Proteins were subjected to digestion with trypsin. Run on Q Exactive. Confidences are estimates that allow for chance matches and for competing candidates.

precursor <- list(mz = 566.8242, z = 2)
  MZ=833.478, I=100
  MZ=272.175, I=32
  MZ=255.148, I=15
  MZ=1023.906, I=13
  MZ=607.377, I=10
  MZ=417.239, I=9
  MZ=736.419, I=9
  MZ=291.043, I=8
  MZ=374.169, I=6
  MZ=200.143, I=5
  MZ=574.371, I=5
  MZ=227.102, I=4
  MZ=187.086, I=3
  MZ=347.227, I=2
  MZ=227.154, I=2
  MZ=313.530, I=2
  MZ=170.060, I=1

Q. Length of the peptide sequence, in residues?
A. The peptide has 9 residues.

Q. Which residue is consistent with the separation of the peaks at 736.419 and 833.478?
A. Observed 97.059, residue mass 97.053, matched to proline (P).

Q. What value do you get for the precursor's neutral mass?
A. Evaluating 2 × (m/z − 1.00728) gives 1131.634 Da.

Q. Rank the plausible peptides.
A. WIPEFLSLK (almost certain)

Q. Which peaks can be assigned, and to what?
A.
int(PE): 227.102
a2: 272.175
y3: 347.227
int(PEF): 374.169
y7^2: 417.239
y5: 607.377
y6: 736.419
y7: 833.478

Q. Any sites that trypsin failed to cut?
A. No missed cleavages.

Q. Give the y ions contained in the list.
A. y3, y5, y6 and y7.

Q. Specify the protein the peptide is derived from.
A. phosphoserine transaminase (serC, A0AAI9EK07), residues 224 to 232.